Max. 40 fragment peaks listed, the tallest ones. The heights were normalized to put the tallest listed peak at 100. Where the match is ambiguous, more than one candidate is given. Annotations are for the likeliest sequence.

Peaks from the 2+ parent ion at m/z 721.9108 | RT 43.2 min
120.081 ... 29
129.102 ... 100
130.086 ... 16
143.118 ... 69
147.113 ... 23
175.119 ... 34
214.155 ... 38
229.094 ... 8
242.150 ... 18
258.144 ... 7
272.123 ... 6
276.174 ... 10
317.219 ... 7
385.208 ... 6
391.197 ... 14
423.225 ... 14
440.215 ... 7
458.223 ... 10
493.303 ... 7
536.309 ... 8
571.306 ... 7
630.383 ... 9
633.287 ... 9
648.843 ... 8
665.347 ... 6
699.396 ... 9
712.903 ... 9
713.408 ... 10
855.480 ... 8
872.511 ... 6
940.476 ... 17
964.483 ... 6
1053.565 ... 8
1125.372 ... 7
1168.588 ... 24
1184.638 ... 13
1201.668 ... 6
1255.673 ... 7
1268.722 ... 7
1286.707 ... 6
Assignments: 175.119: y1 +R, 630.383: y4 +WIR, 872.511: y6 +LE, 493.303: y7++ +L, 1201.668: y9 +SE, 242.150: b2 +[Carbamidomethyl]-LA, 458.223: b4 +SE, 571.306: b5 +L, 855.480: y6-NH3, 1184.638: y9-NH3, 1255.673: y10-NH3, 440.215: b4-H2O, 143.118: a1, 214.155: a2, 712.903: precursor-H2O++, 713.408: precursor-H2O++ iso1
Peptide: [Carbamidomethyl]-LASELLEWIRR - 0.75; alternatively another sequence or form - 0.25
Observed mass: 1441.807 Da

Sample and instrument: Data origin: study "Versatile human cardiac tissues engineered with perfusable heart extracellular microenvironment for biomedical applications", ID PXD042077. Taxonomy: Sus scrofa domesticus. Recorded for this sample: material: decellularized heart extracellular matrix hydrogel. Enzyme used for proteolysis: trypsin. The instrument in this experiment was Q Exactive HF; ions were fragmented by HCD.